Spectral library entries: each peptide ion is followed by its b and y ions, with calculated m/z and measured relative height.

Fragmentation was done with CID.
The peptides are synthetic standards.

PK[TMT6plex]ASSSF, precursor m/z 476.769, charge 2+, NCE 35
<pre>
mz=166.086, I=22, assignment=y1
mz=253.118, I=36, assignment=y2
mz=307.197, I=37, assignment=b4(2+)
mz=340.150, I=18, assignment=y3
mz=350.713, I=26, assignment=b5(2+)
mz=394.229, I=78, assignment=b6(2+)
mz=427.182, I=38, assignment=y4
mz=428.242, I=19, assignment=y6(2+)
mz=455.318, I=100, assignment=b2
mz=498.219, I=16, assignment=y5
mz=526.355, I=43, assignment=b3
mz=613.387, I=60, assignment=b4
mz=700.419, I=48, assignment=b5
mz=787.451, I=11, assignment=b6
mz=855.477, I=4, assignment=y6
</pre>

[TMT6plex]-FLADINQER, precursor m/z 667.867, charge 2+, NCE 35
<pre>
mz=304.162, I=1, assignment=y2
mz=377.239, I=19, assignment=b1
mz=432.220, I=2, assignment=y3
mz=490.323, I=16, assignment=b2
mz=546.263, I=4, assignment=y4
mz=561.360, I=13, assignment=b3
mz=659.347, I=77, assignment=y5
mz=676.387, I=100, assignment=b4
mz=774.374, I=9, assignment=y6
mz=789.471, I=14, assignment=b5
mz=845.411, I=18, assignment=y7
mz=903.514, I=10, assignment=b6
mz=958.495, I=25, assignment=y8
mz=1031.572, I=7, assignment=b7
mz=1160.615, I=17, assignment=b8
</pre>

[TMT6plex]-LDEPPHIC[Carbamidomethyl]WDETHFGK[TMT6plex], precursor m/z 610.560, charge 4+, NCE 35
<pre>
mz=290.686, I=1, assignment=y3(2+)
mz=343.254, I=7, assignment=b1
mz=354.852, I=4, assignment=y7(3+)
mz=359.216, I=16, assignment=y4(2+)
mz=376.276, I=21, assignment=y1
mz=409.740, I=25, assignment=y5(2+)
mz=416.879, I=3, assignment=y8(3+)
mz=433.297, I=68, assignment=y2
mz=458.281, I=32, assignment=b2
mz=459.748, I=29, assignment=b6(2+)
mz=470.222, I=2, assignment=y9(3+)
mz=474.261, I=16, assignment=y6(2+)
mz=507.917, I=4, assignment=y10(3+)
mz=516.290, I=13, assignment=b7(2+)
mz=531.775, I=8, assignment=y7(2+)
mz=553.603, I=17, assignment=y11(3+)
mz=580.366, I=100, assignment=y3
mz=585.954, I=29, assignment=y12(3+)
mz=587.324, I=62, assignment=b3
mz=596.305, I=23, assignment=b8(2+)
mz=618.305, I=19, assignment=y13(3+)
mz=620.624, I=20, assignment=b13(3+)
mz=624.814, I=7, assignment=y8(2+)
mz=661.319, I=11, assignment=y14(3+)
mz=669.647, I=17, assignment=b14(3+)
mz=684.377, I=15, assignment=b4
mz=688.654, I=7, assignment=b15(3+)
mz=689.345, I=11, assignment=b9(2+)
mz=704.829, I=27, assignment=y9(2+)
mz=717.424, I=14, assignment=y4
mz=746.858, I=58, assignment=b10(2+)
mz=761.372, I=28, assignment=y10(2+)
mz=781.429, I=6, assignment=b5
mz=811.380, I=58, assignment=b11(2+)
mz=818.472, I=5, assignment=y5
mz=829.901, I=13, assignment=y11(2+)
mz=861.903, I=28, assignment=b12(2+)
mz=878.427, I=7, assignment=y12(2+)
mz=918.488, I=7, assignment=b6
mz=930.433, I=5, assignment=b13(2+)
mz=947.515, I=2, assignment=y6
mz=991.475, I=1, assignment=y14(2+)
mz=1031.572, I=5, assignment=b7
mz=1032.478, I=3, assignment=b15(2+)
mz=1062.542, I=3, assignment=y7
mz=1248.621, I=1, assignment=y8
</pre>

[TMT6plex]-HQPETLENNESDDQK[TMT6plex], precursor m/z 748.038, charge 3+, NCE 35
<pre>
mz=248.147, I=1, assignment=b2(2+)
mz=310.184, I=1, assignment=y3(2+)
mz=361.195, I=4, assignment=b4(2+)
mz=367.229, I=7, assignment=b1
mz=367.698, I=1, assignment=y4(2+)
mz=376.276, I=21, assignment=y1
mz=411.214, I=8, assignment=y5(2+)
mz=468.261, I=6, assignment=b6(2+)
mz=475.735, I=2, assignment=y6(2+)
mz=495.288, I=29, assignment=b2
mz=504.334, I=22, assignment=y2
mz=532.757, I=30, assignment=y7(2+)
mz=589.778, I=20, assignment=y8(2+)
mz=619.361, I=21, assignment=y3
mz=646.825, I=30, assignment=b9(2+)
mz=654.299, I=4, assignment=y9(2+)
mz=710.841, I=3, assignment=y10(2+)
mz=711.347, I=100, assignment=b10(2+)
mz=721.383, I=11, assignment=b4
mz=734.388, I=22, assignment=y4
mz=754.863, I=1, assignment=b11(2+)
mz=812.376, I=28, assignment=b12(2+)
mz=821.420, I=61, assignment=y5
mz=822.431, I=28, assignment=b5
mz=869.890, I=30, assignment=b13(2+)
mz=874.413, I=12, assignment=y13(2+)
mz=933.919, I=36, assignment=b14(2+)
mz=935.515, I=14, assignment=b6
mz=938.442, I=2, assignment=y14(2+)
mz=950.463, I=14, assignment=y6
mz=1064.506, I=21, assignment=y7
mz=1178.549, I=15, assignment=y8
mz=1292.643, I=2, assignment=b9
mz=1307.591, I=3, assignment=y9
</pre>

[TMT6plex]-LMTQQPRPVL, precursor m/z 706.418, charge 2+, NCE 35
<pre>
mz=231.170, I=3, assignment=y2
mz=328.223, I=10, assignment=y3
mz=343.254, I=29, assignment=b1
mz=474.295, I=24, assignment=b2
mz=484.324, I=5, assignment=y4
mz=535.295, I=3, assignment=y9(2+)
mz=542.810, I=82, assignment=b7(2+)
mz=575.342, I=24, assignment=b3
mz=581.377, I=35, assignment=y5
mz=591.337, I=13, assignment=b8(2+)
mz=640.871, I=100, assignment=b9(2+)
mz=831.460, I=68, assignment=b5
mz=837.494, I=16, assignment=y7
mz=928.512, I=3, assignment=b6
mz=938.542, I=32, assignment=y8
mz=1069.582, I=56, assignment=y9
mz=1084.614, I=6, assignment=b7
mz=1181.666, I=3, assignment=b8
</pre>